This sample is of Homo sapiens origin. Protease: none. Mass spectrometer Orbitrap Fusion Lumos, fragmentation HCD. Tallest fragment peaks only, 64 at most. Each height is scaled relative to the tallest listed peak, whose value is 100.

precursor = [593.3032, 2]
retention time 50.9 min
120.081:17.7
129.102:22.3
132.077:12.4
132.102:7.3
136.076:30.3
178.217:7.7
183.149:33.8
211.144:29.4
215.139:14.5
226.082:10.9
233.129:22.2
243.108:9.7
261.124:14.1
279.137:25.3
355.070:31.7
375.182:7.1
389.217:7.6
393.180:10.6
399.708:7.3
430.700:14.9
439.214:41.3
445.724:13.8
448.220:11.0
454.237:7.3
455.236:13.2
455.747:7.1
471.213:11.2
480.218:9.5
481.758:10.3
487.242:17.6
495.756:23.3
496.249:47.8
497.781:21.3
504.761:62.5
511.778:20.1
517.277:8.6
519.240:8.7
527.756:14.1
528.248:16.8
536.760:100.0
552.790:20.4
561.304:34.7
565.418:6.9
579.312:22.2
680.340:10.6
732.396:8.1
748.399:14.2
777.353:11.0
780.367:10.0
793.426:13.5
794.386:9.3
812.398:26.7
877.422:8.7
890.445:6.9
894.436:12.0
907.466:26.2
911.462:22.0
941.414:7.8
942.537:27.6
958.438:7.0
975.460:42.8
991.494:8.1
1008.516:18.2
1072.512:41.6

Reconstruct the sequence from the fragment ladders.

Given a precursor m/z of 593.3032 and a charge of 2+, the neutral mass equals 1184.592 Da.

Starting from water plus a proton (19.018), the y series reads from the C-terminus:
y1 132.102: +113.084 = L/I
y2 279.137: +147.035 = M(+15.99)
y3 393.180: +114.043 = N
y 812.398: +419.218 = residues not identified by this step
y 975.460: +163.062 = Y
y 1072.512: +97.052 = P
MH+ exceeds the last y ion by 113.09, corresponding to L/I

b series read N-terminus first; origin at a proton (1.007):
b2 211.144: +210.137 = a mass that would fit L/I + P
b 793.426: +582.282 = residues not identified by this step
b 907.466: +114.040 = N
How far from the last b ion to MH+ minus water? 260.12 = a mass that would fit L/I + M(+15.99), or P + Y

These steps get as far as LPY(419.218 Da)NM[Oxidation]L, leaving the gaps open. L is written for L/I.

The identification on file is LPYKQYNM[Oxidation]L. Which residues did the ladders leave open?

Gap 419.218 -> KQY (419.217)
Peptide mass: 1184.590 Da (calculated).

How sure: 99%
Interpreted peaks:
y1	132.10
immonium Y	136.08
a2	183.15
b2	211.14
y2-CH4SO	215.14
y2	279.14
internal PYK	389.22
y3	393.18
b7-NH3 2+	445.72
b7 2+	454.24
y8-CH4SO 2+	504.76
internal PYKQ	517.28
b8-NH3 2+	519.24
b8 2+	527.76
y8-NH3 2+	528.25
y8 2+	536.76
parent-CH4SO 2+	561.30
internal PYKQY	680.34
y6-CH4SO	748.40
b6	793.43
internal PYKQYN	794.39
y6	812.40
b7-NH3	890.45
b7	907.47
y7-CH4SO	911.46
y7-NH3	958.44
y7	975.46
y8-CH4SO	1008.52
y8	1072.51